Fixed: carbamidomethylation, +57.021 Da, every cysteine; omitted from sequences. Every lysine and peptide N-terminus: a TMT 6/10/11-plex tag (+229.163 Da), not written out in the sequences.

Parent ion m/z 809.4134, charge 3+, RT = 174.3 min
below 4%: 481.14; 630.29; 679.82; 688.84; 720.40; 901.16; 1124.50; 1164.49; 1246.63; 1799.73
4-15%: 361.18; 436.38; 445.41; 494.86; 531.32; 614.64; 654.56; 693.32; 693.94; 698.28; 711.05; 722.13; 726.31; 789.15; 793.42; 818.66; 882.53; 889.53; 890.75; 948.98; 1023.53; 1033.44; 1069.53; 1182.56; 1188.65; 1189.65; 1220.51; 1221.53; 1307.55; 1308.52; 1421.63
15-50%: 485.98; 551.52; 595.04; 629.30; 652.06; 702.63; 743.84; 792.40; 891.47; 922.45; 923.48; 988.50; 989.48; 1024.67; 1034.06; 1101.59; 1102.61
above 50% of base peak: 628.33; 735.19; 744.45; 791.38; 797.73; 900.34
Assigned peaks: {"y3+": 361.18, "y5+": 531.32, "y6+": 628.33, "y7+": 791.38, "y8+": 922.45, "y9+": 1023.53, "y10+": 1124.50, "b6+": 889.53, "b7+": 988.50, "b7++": 494.86, "b8+": 1101.59, "b8++": 551.52, "b9+": 1188.65, "b9++": 595.04, "b11++": 652.06, "b12++": 702.63, "b14++": 818.66, "b15++": 900.34, "b18++": 1033.44, "b19++": 1069.53, "y11-NH3+": 1164.49, "y12-H2O+": 1220.51, "y12-NH3+": 1221.53, "y13-H2O+": 1307.55, "y13-H2O++": 654.56, "y14-NH3+": 1421.63, "b12-H2O++": 693.32, "b13-H2O++": 743.84, "b18-H2O++": 1024.67, "y6+ isotope": 629.30, "y7+ isotope": 792.40, "b7+ isotope": 989.48, "b8+ isotope": 1102.61}
Proposed sequence: D(-18.01)LYANTVLSGGTTMYPGIADR
Estimated confidence: uncertain, 45%
Could also be: DLYANT(-18.01)VLSGGTTMYPGIADR - uncertain, 40%
Same sequence; the site is what is uncertain.

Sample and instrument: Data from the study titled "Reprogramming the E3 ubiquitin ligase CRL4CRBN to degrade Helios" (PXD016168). Sample species: Homo sapiens. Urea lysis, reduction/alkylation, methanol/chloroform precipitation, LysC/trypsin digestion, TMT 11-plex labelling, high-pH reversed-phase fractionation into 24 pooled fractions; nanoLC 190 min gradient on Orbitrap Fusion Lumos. Sample conditions: run type: fraction series; strain: Jurkat; material: cells; health: T-cell acute lymphoblastic leukemia cell line; time: 4 hours; tmt channels: vehicle (DMSO) x3, ALV1 1 µM, ALV2 1 µM; fraction: 5. The digestion used trypsin. These are CID spectra acquired on Orbitrap Fusion Lumos. Fragment masses are of low resolution, good to about 0.5 m/z.